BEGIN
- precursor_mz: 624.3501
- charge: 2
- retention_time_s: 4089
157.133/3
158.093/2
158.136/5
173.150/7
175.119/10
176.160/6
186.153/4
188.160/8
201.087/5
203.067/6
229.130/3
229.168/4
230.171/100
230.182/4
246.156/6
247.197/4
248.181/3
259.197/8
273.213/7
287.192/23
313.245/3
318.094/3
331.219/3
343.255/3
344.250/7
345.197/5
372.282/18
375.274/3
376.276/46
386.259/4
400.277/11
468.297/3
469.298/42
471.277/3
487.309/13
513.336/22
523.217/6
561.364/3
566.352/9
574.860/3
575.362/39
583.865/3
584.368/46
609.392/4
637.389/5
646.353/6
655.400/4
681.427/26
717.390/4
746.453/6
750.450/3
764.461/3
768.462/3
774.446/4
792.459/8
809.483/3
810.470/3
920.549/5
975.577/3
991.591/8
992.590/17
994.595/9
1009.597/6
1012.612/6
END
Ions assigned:
- y1 +K(+229.16), 376.276
- y2 +H, 513.336
- y3 +A, 584.368
- y4 +P, 681.427
- b1 +(+229.16)-G, 287.192
- b2 +I, 400.277
- y5-H3PO4, 750.450
- b3-H3PO4, 469.298
- b4-H3PO4, 566.352
- b5-H3PO4, 637.389
- b6-H3PO4, 774.446
- a1, 259.197
- a2, 372.282
- parent-H3PO4²⁺, 575.362
- intact tag, 230.171
Assignment: (+229.16)-GIS(+79.97)PAHK(+229.16), probability 99%
Molecular formula: C47[13C]8H93N12[15N]2O16P
Monoisotopic mass: 1246.6841 Da
Share of listed intensity explained: 62%
Cleavages seen: 6 of 6
Source protein: Oxysterol-binding protein-related protein 6 (Osbpl6, Q8BXR9)
Protein positions: 7-13
Species: Mus musculus
Precursor neutral mass: 1246.686 Da

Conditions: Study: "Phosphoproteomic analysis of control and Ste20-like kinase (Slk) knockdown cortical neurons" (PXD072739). organism=Mus musculus. Recorded for this sample: material: cultured cortical neurons; time: 14-15 days in vitro; medium: Basal Medium Eagle with B-27, FBS, glucose, L-glutamine; extract: phosphopeptide enrichment; mixed conditions: control vector (channels 126-128C) and Slk knockdown shRNA (channels 129N-131). The proteins underwent trypsin digestion. The instrument in this experiment was Q Exactive; ions were fragmented by HCD.